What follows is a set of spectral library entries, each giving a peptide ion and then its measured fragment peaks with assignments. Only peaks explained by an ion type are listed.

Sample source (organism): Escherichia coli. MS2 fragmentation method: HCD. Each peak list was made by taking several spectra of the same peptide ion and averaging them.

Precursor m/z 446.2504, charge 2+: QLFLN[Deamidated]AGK
101.071	17	a1
101.107	6	immonium K
120.081	100	immonium F
129.066	19	internal AG
129.102	49	y1-H2O
130.086	32	y1-NH3
147.113	41	y1
159.077	8	internal N[Deamidated]A-CO
186.124	23	y2-H2O
187.072	7	internal N[Deamidated]A
187.108	7	y2-NH3
204.134	79	y2
214.155	38	a2
224.139	34	b2-H2O
225.124	7	b2-NH3
229.117	7	internal LN[Deamidated]
242.150	8	b2
275.172	52	y3
371.208	22	b3-H2O
372.190	11	b3-NH3
373.172	10	y4-NH3
390.199	87	y4
484.293	7	b4-H2O
503.283	30	y5
599.320	15	b5-H2O
650.351	17	y6
Probability: 0.99

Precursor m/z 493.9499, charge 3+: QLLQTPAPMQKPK
129.103	100	y1-H2O
130.087	13	y1-NH3
147.113	22	y1
214.155	17	a2
224.140	11	b2-H2O
225.124	7	b2-NH3
226.155	8	y2-H2O
242.150	26	b2
244.166	21	y2
337.224	7	b3-H2O
338.208	7	b3-NH3
343.199	8	internal LQT
355.234	12	b3
357.159	26	internal PMQ
364.710	38	y6^2+
372.261	11	y3
448.756	11	y8^2+
465.284	15	b4-H2O
483.295	11	b4
499.280	8	y9^2+
500.321	12	y4
566.331	25	b5-H2O
584.342	15	b5
631.365	20	y5
728.413	74	y6
799.455	10	y7
896.504	19	y8
Probability: 0.99

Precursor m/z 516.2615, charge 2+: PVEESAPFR
72.081	27	immonium V
84.045	10	immonium E-H2O
102.055	7	immonium E
158.092	20	y1-NH3
169.133	100	a2
175.119	30	y1
197.128	35	b2
326.171	8	b3
402.214	8	y3-NH3
577.308	17	y5
706.351	15	y6
835.394	29	y7
934.464	7	y8
Probability: 0.99

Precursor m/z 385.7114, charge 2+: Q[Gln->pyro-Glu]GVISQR
101.071	2	immonium Q
112.087	1	immonium R-NH3
141.066	2	a2
158.092	2	y1-NH3
169.061	4	b2
173.128	2	internal IS-CO
175.119	24	y1
183.113	2	internal IS-H2O
201.123	3	internal IS
216.098	4	internal SQ
240.134	12	a3
252.150	4	y4^2+
268.130	3	b3
286.151	2	y2-NH3
303.177	11	y2
372.199	2	y3-H2O
373.182	7	y3-NH3
390.209	100	y3
468.249	1	b5
485.281	2	y4-H2O
486.268	2	y4-NH3
503.293	26	y4
602.365	2	y5
Probability: 0.99

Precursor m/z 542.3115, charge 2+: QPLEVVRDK
84.045	9	immonium E-H2O
84.081	27	immonium K-NH3
86.097	79	immonium L/I
101.071	8	a1
102.055	7	immonium E
112.087	3	immonium R-NH3
129.102	35	y1-H2O
130.086	15	y1-NH3
147.113	24	y1
183.149	5	internal PL-CO
208.108	43	b2-H2O
209.092	23	b2-NH3
211.144	2	internal PL
215.139	9	internal LE-CO
226.119	4	b2
243.134	31	internal LE
244.134	4	y2-H2O
262.139	5	y2
322.176	5	b3-NH3
342.202	4	internal LEV
364.208	4	y6-H2O^2+
373.213	3	y6^2+
402.741	3	b7-H2O^2+
411.746	6	b7^2+
418.241	17	y3
429.755	7	y7^2+
450.234	3	b4-H2O
451.219	16	b4-NH3
460.254	13	b8-H2O^2+
469.259	51	b8^2+
478.283	5	y8^2+
499.299	6	y4-H2O
517.310	32	y4
533.307	100	precursor-H2O^2+
550.286	4	b5-NH3
616.378	34	y5
727.408	6	y6-H2O
745.420	19	y6
858.505	26	y7
920.482	5	b8-NH3
Probability: 0.99

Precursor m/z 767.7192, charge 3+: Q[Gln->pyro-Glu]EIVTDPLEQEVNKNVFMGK
173.130	10	internal VT-CO
183.151	29	internal PL-CO
185.166	21	internal IV-CO
186.125	11	y2-H2O
201.125	21	internal VT
204.136	30	y2
211.146	29	internal PL
213.161	11	internal IV
217.084	8	internal TD
241.083	10	b2
326.173	35	a3
335.177	23	y3
340.191	12	internal PLE
354.169	57	b3
425.243	18	a4
453.239	16	b4
468.248	8	internal PLEQ
482.247	23	y4
554.283	11	b5
695.357	11	y6
711.862	12	y12^2+
808.419	13	y14-NH3^2+
816.930	100	y14^2+
874.444	25	y15^2+
924.969	47	y16^2+
937.500	16	y8
974.507	15	y17^2+
1036.564	16	y9
1165.610	15	y10
1276.645	9	y11-NH3
1293.670	14	y11
1422.714	12	y12
Probability: 0.99